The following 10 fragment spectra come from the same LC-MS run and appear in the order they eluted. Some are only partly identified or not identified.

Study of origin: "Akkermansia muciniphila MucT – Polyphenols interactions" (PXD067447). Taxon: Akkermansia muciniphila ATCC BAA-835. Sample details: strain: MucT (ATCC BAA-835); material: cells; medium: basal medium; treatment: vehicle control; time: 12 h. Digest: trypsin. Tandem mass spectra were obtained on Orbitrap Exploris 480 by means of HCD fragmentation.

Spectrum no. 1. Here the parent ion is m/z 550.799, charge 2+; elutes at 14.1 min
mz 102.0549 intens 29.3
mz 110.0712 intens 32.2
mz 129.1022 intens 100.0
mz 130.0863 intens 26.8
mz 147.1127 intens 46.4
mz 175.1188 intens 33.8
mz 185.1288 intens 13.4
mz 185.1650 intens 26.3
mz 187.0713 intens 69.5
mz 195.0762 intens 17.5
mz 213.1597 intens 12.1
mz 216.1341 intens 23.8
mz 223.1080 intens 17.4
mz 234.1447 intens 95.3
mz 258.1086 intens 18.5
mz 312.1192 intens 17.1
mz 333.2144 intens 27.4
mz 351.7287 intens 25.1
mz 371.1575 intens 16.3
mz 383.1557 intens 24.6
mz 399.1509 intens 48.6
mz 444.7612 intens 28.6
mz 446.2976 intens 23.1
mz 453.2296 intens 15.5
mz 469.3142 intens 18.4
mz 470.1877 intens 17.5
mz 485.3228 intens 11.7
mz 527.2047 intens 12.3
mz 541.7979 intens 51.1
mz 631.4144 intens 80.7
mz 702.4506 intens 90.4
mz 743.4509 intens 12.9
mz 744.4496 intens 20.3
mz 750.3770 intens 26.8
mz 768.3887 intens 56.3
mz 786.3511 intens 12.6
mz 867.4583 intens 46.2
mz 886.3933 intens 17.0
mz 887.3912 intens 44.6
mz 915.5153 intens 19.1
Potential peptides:
1. (-17.03)-QTGEAGKLVSK [near certain]
Elemental formula: C47H81N13O17 | Calculated mass: 1099.5873 Da | Measured neutral mass: 1099.583 Da | Residues the ladder does not order: Q1-T2, G3-E4
Peak assignments: y1-H2O (129.1022) | y2 (234.1447) | y7 (702.4506) | y6 (631.4144) | internal-GE (187.0713) | b8 (768.3887) | precursor-H2O 2+ (541.7979) | b4 (399.1509) | y1 (147.1127) | b9 (867.4583) | immonium E (102.0549) | y9 2+ (444.7612) | y3 (333.2144) | b8-H2O (750.3770) | y1-NH3 (130.0863) | internal-LV-CO (185.1650) | y7 2+ (351.7287) | y2-H2O (216.1341) | y4 (446.2976) | internal-GEA (258.1086) | b2-H2O (195.0762) | b5 (470.1877) | a4 (371.1575) | b6 (527.2047) | internal-LV (213.1597)

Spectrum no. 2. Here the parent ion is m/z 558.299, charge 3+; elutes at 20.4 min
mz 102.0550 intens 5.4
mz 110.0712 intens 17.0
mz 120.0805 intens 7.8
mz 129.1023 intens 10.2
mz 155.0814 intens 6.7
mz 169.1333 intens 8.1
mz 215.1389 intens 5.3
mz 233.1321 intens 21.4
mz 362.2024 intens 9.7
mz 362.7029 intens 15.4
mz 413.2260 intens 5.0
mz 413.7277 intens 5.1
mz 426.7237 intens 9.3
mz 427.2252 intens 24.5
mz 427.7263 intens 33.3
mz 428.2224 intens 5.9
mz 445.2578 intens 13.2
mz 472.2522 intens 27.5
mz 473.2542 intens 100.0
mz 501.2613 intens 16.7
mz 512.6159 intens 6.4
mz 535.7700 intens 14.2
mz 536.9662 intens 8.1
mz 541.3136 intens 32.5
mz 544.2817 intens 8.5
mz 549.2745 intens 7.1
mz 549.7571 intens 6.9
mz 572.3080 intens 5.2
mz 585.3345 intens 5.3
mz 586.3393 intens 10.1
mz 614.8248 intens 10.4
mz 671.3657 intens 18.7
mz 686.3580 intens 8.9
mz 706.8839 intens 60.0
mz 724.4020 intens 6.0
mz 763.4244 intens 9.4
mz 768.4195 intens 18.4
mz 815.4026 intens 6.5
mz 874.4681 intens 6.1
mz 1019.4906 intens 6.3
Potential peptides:
1. M(+15.99)IALNIRQPESGTAR [very likely]
Elemental formula: C69H121N23O23S | Calculated mass: 1671.8726 Da | Measured neutral mass: 1671.875 Da | Residues the ladder does not order: N5-I6, R7-R15
Peak assignments: y13 2+ (706.8839) | a2 (233.1321) | y12 2+ (671.3657) | y9 2+ (501.2613) | y11 2+ (614.8248) | y14 2+ (763.4244) | precursor-CH4SO 3+ (536.9662) | immonium E (102.0550)

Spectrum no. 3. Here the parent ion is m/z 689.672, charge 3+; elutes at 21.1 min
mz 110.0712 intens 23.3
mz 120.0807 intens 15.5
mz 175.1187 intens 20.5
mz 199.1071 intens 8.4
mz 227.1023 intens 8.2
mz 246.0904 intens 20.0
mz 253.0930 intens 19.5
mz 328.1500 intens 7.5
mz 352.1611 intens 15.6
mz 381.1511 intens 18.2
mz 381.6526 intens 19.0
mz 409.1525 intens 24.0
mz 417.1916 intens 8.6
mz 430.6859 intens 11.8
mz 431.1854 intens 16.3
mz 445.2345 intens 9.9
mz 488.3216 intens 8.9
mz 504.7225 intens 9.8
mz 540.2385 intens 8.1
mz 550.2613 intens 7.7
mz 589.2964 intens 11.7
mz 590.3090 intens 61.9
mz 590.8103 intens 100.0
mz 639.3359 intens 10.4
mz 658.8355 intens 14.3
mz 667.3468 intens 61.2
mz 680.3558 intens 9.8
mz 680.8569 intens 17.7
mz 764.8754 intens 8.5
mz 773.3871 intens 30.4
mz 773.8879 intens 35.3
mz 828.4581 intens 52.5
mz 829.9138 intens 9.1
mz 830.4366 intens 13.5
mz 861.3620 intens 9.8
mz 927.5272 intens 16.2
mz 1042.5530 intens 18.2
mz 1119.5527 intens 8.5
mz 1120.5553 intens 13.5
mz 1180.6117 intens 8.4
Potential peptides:
1. MNYLPDPGRYSHAAYRR [very likely]
Elemental formula: C91H135N29O25S | Calculated mass: 2065.9905 Da | Measured neutral mass: 2065.994 Da | Residues the ladder does not order: M1-N2, P5-D6, P7-G8, R9-R16
Peak assignments: y9 2+ (590.3090) | y11 2+ (667.3468) | y13 2+ 13C (773.8879) | y13 2+ (773.3871) | b3 (409.1525) | immonium H (110.0712) | y1 (175.1187) | b2 (246.0904) | y11-NH3 2+ (658.8355) | y13-NH3 2+ (764.8754)
Apparently also in the isolation window: TPHDVPQDILSR, 2+, precursor 689.36. Ions: b2 (199.1071) | y4 (488.3216) | b5 (550.2613) | y7 (828.4581) | y8 (927.5272) | y9 (1042.5530)

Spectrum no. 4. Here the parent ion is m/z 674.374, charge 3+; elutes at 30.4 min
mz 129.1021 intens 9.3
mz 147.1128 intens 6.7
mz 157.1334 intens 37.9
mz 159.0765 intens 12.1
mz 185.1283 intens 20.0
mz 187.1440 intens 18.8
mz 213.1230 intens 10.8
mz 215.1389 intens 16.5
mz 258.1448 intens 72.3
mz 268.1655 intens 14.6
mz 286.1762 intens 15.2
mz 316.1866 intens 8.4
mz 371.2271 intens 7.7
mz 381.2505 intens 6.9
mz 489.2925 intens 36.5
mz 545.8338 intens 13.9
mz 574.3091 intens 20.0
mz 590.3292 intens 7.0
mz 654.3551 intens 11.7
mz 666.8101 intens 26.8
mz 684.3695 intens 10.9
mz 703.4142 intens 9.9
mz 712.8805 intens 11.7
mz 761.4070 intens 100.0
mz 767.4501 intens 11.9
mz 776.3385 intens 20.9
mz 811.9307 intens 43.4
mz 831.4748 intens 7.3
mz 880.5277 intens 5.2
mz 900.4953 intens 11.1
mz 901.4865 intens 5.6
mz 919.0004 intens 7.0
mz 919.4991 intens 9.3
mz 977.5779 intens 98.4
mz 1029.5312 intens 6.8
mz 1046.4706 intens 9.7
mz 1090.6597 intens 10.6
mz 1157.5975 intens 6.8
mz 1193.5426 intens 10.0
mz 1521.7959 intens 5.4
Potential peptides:
1. AITITPGPIQEGPWGKVEK [near certain]
Elemental formula: C93H149N23O27 | Calculated mass: 2020.0993 Da | Measured neutral mass: 2020.100 Da | Residues the ladder does not order: A1-I2, P8-I9, G12-E18
Peak assignments: y14 2+ (761.4070) | y2-H2O (258.1448) | y15 2+ (811.9307) | a2 (157.1334) | b2 (185.1283) | internal-IT-CO (187.1440) | internal-IT (215.1389) | b3 (286.1762) | b3-H2O (268.1655) | y13 2+ (712.8805) | y8 (900.4953) | y12 2+ (684.3695) | y1-H2O (129.1021) | y17 2+ 13C (919.4991) | internal-TIT (316.1866) | y17 2+ (919.0004) | b4-H2O (381.2505) | y10 (1157.5975) | y9 (1029.5312) | y1 (147.1128) | y14 (1521.7959)
Apparently also in the isolation window: SAVLPILHEIQK, 2+, precursor 674.41. Ions: b2 (159.0765) | b4 (371.2271) | y5 (654.3551) | y7 (880.5277) | y8 (977.5779) | y9 (1090.6597)

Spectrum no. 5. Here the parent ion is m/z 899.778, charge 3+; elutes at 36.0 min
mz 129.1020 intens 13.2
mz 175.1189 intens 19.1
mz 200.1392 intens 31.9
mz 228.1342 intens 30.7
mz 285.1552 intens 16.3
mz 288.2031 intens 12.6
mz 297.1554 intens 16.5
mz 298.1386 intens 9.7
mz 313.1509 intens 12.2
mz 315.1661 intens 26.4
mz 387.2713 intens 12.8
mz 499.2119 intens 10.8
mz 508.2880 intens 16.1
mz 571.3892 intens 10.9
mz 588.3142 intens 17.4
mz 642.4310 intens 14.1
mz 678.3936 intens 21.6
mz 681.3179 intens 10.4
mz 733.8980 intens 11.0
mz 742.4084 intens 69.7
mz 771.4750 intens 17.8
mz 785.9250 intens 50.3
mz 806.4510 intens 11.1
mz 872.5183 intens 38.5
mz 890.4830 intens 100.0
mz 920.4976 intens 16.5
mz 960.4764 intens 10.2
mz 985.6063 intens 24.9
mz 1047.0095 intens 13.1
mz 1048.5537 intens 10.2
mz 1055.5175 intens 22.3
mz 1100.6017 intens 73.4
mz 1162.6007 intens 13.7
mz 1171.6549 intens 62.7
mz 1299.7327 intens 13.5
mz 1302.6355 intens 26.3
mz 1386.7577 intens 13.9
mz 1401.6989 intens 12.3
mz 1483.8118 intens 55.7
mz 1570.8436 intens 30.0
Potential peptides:
1. SKFPQPPYFEQWNQNQGIAVYR [very likely]
Elemental formula: C126H177N33O34 | Calculated mass: 2696.3136 Da | Measured neutral mass: 2696.312 Da | Residues the ladder does not order: S1-Q5, P6-W12, G17-I18, A19-Y21
Peak assignments: y17 2+ (1055.5175) | y6 (678.3936) | y1 (175.1189) | b5 (588.3142) | y8 (920.4976) | y4 (508.2880) | y10 (1162.6007) | y7 (806.4510) | y9 (1048.5537)
Apparently also in the isolation window: QVSPSQADLTEAALVLR, 2+, precursor 899.49. Ions: b2 (228.1342) | y2 (288.2031) | b3 (315.1661) | y3 (387.2713) | y5 (571.3892) | y6 (642.4310) | y7 (771.4750) | y8 (872.5183) | y9 (985.6063) | y12 (1299.7327) | y13 (1386.7577) | y14 (1483.8118) | y15 (1570.8436)

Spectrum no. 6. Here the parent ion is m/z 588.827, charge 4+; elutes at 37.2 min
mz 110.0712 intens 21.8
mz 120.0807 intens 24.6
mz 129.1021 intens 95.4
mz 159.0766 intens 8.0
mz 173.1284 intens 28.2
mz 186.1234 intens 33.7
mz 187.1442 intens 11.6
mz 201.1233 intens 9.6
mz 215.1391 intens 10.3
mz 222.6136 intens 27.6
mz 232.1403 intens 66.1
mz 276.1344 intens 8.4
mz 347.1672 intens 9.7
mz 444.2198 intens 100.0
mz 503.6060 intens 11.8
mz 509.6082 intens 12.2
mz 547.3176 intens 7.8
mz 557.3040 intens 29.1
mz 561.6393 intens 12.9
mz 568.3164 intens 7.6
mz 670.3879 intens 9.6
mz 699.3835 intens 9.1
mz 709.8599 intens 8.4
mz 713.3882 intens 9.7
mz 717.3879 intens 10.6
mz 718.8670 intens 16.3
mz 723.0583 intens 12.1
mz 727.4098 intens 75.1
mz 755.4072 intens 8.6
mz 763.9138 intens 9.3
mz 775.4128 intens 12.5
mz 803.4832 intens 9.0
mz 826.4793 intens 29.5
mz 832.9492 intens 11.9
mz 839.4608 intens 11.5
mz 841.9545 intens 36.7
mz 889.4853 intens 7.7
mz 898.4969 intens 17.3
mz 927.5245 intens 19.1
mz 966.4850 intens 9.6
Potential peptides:
1. GKTLFQKIWDAHTVGILPDGR [near certain]
Elemental formula: C108H170N30O29 | Calculated mass: 2351.2750 Da | Measured neutral mass: 2351.279 Da | Residues the ladder does not order: G1-K2, T3-Q6, W9-D10, A11-H12, G20-R21
Peak assignments: y4 (444.2198) | y7 (727.4098) | y2 (232.1403) | b15 2+ (841.9545) | b2 (186.1234) | y8 (826.4793) | y5 (557.3040) | internal-TV-CO (173.1284) | y4 2+ (222.6136) | immonium F (120.0807) | immonium H (110.0712) | y9 (927.5245) | b16 2+ (898.4969) | y13 2+ (718.8670) | b15 3+ (561.6393) | y14 2+ (775.4128) | b13 3+ (509.6082) | y19 3+ (723.0583) | b15-H2O 2+ (832.9492) | internal-TL-CO (187.1442) | y15 2+ (839.4608) | internal-TL (215.1391) | y3 (347.1672) | b12 2+ (713.3882) | internal-TV (201.1233) | y6 (670.3879) | b13 2+ (763.9138) | b7 (803.4832) | y13-H2O 2+ (709.8599) | internal-FQ (276.1344) | b16-H2O 2+ (889.4853) | y11 2+ (568.3164)

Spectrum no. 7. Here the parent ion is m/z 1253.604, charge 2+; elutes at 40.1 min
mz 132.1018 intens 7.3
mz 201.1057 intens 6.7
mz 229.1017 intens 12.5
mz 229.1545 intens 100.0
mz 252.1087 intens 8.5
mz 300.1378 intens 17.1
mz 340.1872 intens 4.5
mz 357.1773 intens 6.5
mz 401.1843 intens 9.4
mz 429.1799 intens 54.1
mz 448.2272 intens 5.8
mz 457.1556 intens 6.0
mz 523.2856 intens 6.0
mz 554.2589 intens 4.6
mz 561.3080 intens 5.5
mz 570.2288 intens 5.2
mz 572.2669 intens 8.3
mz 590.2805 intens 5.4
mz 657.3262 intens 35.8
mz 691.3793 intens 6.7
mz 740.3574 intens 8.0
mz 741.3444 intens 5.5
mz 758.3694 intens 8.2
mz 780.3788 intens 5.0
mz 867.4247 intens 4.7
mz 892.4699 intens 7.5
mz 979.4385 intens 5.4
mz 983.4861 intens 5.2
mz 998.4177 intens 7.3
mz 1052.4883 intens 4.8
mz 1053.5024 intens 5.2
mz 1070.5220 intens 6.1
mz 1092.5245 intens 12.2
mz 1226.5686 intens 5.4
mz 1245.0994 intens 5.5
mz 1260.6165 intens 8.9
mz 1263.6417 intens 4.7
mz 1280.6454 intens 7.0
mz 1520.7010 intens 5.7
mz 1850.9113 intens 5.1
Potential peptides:
1. STSVNTPAPQSPLPEDDIPMAEPL [very likely]
Elemental formula: C108H172N26O40S | Calculated mass: 2505.1945 Da | Measured neutral mass: 2505.193 Da | Residues the ladder does not order: S1-T6, P7-A8, P9-Q10, P12-L13, P14-I18, P19-E22
Peak assignments: y2 (229.1545) | internal-PMAE (429.1799) | y6 (657.3262) | internal-PMA (300.1378) | internal-PM (229.1017) | b6-H2O (572.2669) | b8 (758.3694) | b8-H2O (740.3574) | y1 (132.1018) | b13 (1280.6454) | internal-PM-CO (201.1057) | b4-H2O (357.1773) | b11 (1070.5220) | internal-PQSPL (523.2856) | internal-PEDD (457.1556) | precursor-NH3 2+ (1245.0994) | b8-NH3 (741.3444) | b6 (590.2805) | y11 (1226.5686) | b11-NH3 (1053.5024) | b10 (983.4861) | b11-H2O (1052.4883) | y8-H2O (867.4247) | b13-NH3 (1263.6417) | y3-H2O (340.1872)

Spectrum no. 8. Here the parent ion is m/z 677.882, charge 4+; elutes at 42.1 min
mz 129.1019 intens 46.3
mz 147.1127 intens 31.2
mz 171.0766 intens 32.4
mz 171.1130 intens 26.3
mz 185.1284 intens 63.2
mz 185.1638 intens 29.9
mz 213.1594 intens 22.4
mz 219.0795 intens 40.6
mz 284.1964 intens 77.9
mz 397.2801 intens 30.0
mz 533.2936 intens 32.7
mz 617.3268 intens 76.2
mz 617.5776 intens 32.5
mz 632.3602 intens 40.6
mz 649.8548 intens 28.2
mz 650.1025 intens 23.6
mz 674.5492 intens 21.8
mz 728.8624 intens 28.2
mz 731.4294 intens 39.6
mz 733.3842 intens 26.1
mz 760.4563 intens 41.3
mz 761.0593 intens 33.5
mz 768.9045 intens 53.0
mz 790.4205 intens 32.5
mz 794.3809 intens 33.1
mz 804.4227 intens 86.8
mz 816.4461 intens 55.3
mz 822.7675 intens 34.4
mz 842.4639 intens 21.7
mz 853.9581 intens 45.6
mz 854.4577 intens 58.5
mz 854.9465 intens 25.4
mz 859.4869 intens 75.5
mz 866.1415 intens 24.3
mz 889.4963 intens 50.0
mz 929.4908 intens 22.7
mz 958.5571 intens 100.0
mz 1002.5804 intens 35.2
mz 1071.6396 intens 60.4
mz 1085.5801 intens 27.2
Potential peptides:
1. LGADTTKKHAEEALAAVLESIKEGVK [very likely]
Elemental formula: C118H202N32O40 | Calculated mass: 2707.4756 Da | Measured neutral mass: 2707.499 Da | Residues the ladder does not order: L1-G2, A3-L14, S20-V25
Peak assignments: b16 2+ (804.4227) | b17 2+ 13C (854.4577) | b15 2+ (768.9045) | y8 (889.4963) | y1-H2O (129.1019) | b17 2+ (853.9581) | y7 (760.4563) | y9 (1002.5804) | y1 (147.1127) | b2 (171.1130) | b14 2+ (733.3842)
Apparently also in the isolation window: LAVIVQVVGSLEK, 2+, precursor 677.92. Ions: b2 (185.1284) | b3 (284.1964) | b4 (397.2801) | y5 (533.2936) | y6 (632.3602) | y7 (731.4294) | y8 (859.4869) | y9 (958.5571) | y10 (1071.6396)

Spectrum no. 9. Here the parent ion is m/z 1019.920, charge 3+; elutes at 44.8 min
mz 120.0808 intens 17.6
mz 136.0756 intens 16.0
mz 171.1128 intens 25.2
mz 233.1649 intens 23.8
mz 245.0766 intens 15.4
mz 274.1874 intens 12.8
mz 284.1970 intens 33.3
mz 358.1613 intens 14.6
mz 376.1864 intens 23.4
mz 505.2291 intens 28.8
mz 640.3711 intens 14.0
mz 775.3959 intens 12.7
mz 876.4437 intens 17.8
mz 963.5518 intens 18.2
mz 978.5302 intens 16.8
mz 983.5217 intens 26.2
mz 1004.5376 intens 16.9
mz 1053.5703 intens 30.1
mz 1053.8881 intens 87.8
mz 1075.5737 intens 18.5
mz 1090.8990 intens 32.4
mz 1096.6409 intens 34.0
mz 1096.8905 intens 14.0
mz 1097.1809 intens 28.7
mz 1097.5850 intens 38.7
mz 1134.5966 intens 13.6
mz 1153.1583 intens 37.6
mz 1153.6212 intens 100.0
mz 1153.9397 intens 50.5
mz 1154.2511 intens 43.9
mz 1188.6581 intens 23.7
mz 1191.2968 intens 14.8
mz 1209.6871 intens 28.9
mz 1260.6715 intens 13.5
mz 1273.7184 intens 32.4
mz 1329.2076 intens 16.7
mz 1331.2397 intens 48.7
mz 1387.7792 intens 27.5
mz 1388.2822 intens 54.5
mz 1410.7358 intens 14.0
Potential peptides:
1. VAILDGAILSADEIRAIGELPPRDQLLAK [toss-up]
Measured neutral mass: 3056.738 Da
Peak assignments: y26 2+ 13C (1388.2822) | y25 2+ (1331.2397) | y21 2+ (1153.1583) | b3 (284.1970) | y24 2+ (1273.7184) | y22 2+ (1209.6871) | y26 2+ (1387.7792) | b2 (171.1128) | internal-DEI (358.1613) | b7 (640.3711)
Apparently also in the isolation window: LFDELGIEPEIYHLNEAHGLAAAFHVLAKTGSVEEVR, 4+, precursor 1019.53. Ions: y2 (274.1874) | b3 (376.1864) | b4 (505.2291) | y7 (775.3959) | y8 (876.4437) | y9 (1004.5376) | y10 (1075.5737) | y11 (1188.6581)

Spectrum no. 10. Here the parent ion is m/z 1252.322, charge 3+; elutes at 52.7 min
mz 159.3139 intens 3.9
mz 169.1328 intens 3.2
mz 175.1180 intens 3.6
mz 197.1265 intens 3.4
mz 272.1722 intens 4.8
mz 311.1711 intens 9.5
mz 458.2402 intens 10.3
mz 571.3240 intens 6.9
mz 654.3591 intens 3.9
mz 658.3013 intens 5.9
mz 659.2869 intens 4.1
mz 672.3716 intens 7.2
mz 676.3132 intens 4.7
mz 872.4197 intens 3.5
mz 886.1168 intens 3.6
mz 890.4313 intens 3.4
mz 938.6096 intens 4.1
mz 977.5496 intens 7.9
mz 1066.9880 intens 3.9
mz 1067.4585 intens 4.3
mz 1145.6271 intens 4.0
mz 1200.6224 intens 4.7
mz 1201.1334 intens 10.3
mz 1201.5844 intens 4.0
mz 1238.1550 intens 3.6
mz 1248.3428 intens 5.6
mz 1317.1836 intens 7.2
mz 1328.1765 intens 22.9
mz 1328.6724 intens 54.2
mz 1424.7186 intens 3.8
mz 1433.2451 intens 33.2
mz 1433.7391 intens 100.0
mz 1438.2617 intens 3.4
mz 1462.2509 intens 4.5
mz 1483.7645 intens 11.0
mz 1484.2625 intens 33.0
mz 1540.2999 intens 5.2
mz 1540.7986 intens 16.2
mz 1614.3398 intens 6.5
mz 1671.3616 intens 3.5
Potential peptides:
1. SMPVNFLTPIPGTPYADMTPLGEEEQLRIVALVR [toss-up]
Measured neutral mass: 3753.944 Da
Peak assignments: y26 2+ 13C (1433.7391) | y24 2+ 13C (1328.6724) | y26 2+ (1433.2451) | y27 2+ 13C (1484.2625) | y24 2+ (1328.1765) | y28 2+ 13C (1540.7986) | y27 2+ (1483.7645) | y21 2+ 13C (1201.1334) | y17 2+ (977.5496) | b6-H2O (658.3013) | y28 2+ (1540.2999) | b6 (676.3132) | y21 2+ (1200.6224) | b6-NH3 (659.2869) | y26-NH3 2+ (1424.7186) | y1 (175.1180) | b8-H2O (872.4197) | b8 (890.4313)